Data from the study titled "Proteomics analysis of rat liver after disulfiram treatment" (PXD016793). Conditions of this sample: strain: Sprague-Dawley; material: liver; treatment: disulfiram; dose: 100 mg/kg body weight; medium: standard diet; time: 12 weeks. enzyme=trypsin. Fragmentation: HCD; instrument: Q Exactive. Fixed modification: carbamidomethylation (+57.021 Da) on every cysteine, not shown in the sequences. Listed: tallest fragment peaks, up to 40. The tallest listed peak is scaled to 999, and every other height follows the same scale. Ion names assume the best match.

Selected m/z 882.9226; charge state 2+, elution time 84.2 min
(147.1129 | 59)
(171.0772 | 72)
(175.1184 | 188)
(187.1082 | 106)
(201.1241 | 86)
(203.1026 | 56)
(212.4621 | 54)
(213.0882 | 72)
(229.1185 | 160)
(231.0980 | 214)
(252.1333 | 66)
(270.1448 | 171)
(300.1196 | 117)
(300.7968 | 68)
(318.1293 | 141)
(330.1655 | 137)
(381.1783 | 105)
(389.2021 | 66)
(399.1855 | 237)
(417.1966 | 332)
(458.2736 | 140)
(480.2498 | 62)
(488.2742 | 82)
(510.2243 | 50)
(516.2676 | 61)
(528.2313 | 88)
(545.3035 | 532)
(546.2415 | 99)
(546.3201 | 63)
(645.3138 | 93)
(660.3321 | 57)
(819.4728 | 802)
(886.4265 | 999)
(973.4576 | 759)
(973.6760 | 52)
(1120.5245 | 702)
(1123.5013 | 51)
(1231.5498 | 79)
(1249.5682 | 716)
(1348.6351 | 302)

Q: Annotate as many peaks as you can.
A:
175.1184 y1
187.1082 b2
201.1241 int. EV-CO
203.1026 int. TE-CO
213.0882 int. TE-H2O
229.1185 int. EV
231.0980 int. TE
270.1448 b3-H2O
300.1196 int. DSP
318.1293 int. STE
330.1655 int. TEV
389.2021 a4
399.1855 b4-H2O
417.1966 b4
458.2736 y4
488.2742 a5
516.2676 b5
545.3035 y5
645.3138 b6
660.3321 y6
886.4265 y8
973.4576 y9
1120.5245 y10
1231.5498 y11-H2O
1249.5682 y11
1348.6351 y12

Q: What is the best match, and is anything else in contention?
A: VSTEVEFSPEDSPSVR
ID confidence: secure, 99%
Could also be: none